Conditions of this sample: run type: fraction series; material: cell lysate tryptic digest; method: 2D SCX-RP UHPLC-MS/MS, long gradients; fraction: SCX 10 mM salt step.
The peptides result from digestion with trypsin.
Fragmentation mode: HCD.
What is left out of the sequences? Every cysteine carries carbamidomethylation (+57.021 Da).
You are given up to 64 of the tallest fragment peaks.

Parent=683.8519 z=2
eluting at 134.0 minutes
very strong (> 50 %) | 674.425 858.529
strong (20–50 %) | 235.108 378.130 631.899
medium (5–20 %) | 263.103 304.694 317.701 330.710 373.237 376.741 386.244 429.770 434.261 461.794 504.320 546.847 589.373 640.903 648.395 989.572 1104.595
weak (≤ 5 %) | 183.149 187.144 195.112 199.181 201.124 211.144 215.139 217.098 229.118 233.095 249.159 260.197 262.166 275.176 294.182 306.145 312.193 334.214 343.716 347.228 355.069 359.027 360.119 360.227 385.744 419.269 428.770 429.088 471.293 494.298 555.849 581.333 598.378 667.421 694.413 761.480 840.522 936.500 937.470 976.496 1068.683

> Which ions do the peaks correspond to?
260.197 = y2 +LK, 347.228 = y3 +S, 434.261 = y4 +S, 648.395 = y6 +TI, 761.480 = y7 +L, 858.529 = y8 +P, 429.770 = y8++, 989.572 = y9 +M, 1104.595 = y10 +N(deam), 263.103 = b2 +DF, 378.130 = b3 +N(deam), 840.522 = y8-H2O, 360.119 = b3-H2O, 235.108 = a2, 183.149 = int(PL-CO), 187.144 = int(LT-CO), 201.124 = int(IS), 211.144 = int(PL), 215.139 = int(LT), 294.182 = int(PLT-H2O), 312.193 = int(PLT)

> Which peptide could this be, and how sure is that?
  DFN(deam)MPLTISSLK: 0.99

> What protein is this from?
PDZ and LIM domain protein 5 (PDLIM5, Q96HC4), residues 23 to 34.